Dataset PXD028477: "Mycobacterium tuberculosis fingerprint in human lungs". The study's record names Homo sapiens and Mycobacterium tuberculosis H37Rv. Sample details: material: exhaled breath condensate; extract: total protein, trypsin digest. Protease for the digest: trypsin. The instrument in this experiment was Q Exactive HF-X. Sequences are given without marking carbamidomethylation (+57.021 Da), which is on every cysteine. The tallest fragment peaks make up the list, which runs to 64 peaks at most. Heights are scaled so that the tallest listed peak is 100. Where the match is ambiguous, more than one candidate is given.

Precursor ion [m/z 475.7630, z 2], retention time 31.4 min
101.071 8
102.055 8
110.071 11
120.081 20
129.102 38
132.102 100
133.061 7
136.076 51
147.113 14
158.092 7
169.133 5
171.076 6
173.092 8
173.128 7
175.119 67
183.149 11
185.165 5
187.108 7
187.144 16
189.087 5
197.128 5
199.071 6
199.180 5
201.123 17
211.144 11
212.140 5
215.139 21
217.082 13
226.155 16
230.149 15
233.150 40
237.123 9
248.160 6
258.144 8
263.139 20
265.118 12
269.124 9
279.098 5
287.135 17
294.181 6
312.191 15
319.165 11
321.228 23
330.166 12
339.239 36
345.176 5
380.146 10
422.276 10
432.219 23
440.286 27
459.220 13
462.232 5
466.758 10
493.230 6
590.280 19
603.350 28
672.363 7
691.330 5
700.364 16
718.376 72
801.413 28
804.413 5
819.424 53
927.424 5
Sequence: KPITYDTL (prob. 99%)
Modified residues: none
Theoretical neutral mass: 949.5120 Da
Mass error: -0.6 ppm
Share of listed intensity explained: 62%
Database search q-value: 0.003
Protein: Immunogenic protein MPT64 (mpt64, P9WIN9)
Species: Mycobacterium tuberculosis
Precursor neutral mass: 949.511 Da
Peptide ends: one end was not made by the enzyme
Order not fixed by the main ion series: K1-P2
Peak labels:
y1: 132.102
y2: 233.150
b2: 226.155
b3: 339.239
b4: 440.286
b5: 603.350
b6: 718.376
b7: 819.424
y2-H2O: 215.139
y3-H2O: 330.166
y4-H2O: 493.230
y7-H2O: 804.413
b3-H2O: 321.228
b4-H2O: 422.276
b6-H2O: 700.364
b7-H2O: 801.413
precursor-H2O++: 466.758
internal PI-CO: 183.149
internal DT-CO: 189.087
internal DT-H2O: 199.071
internal PI: 211.144
internal DT: 217.082
internal TY-CO: 237.123
internal TY: 265.118
internal YD: 279.098
internal PIT-H2O: 294.181
internal PIT: 312.191
internal TYD: 380.146
internal PITYD: 590.280
internal PITYDT: 691.330
immonium Y: 136.076